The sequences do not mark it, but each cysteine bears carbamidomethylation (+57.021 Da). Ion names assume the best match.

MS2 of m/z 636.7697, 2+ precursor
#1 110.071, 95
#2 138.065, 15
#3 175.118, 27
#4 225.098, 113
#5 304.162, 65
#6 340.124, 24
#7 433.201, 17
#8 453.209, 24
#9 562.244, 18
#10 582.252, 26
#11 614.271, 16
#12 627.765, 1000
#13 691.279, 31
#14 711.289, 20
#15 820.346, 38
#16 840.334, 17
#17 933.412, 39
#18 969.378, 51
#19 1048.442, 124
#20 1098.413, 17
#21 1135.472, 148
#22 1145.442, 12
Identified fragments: 175.118: y1 +R, 304.162: y2 +E, 433.201: y3 +E, 562.244: y4 +E, 691.279: y5 +E, 933.412: y7 +LE, 1048.442: y8 +D, 1135.472: y9 +S, 225.098: b2 +HS, 340.124: b3 +D, 453.209: b4 +L, 582.252: b5 +E, 711.289: b6 +E, 840.334: b7 +E, 969.378: b8 +E, 1098.413: b9 +E, 627.765: parent-H2O++, 110.071: imm. H
Assignment: HSDLEEEEER - high
Theoretical neutral mass: 1271.5266 Da | Precursor mass error: -1.4 ppm | Matched intensity: 96% | Observed mass: 1271.525 Da | Order not fixed by the main ion series: none

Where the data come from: Sample conditions: run type: standard. Method used for fragmentation: HCD. Origin: chemical peptide synthesis.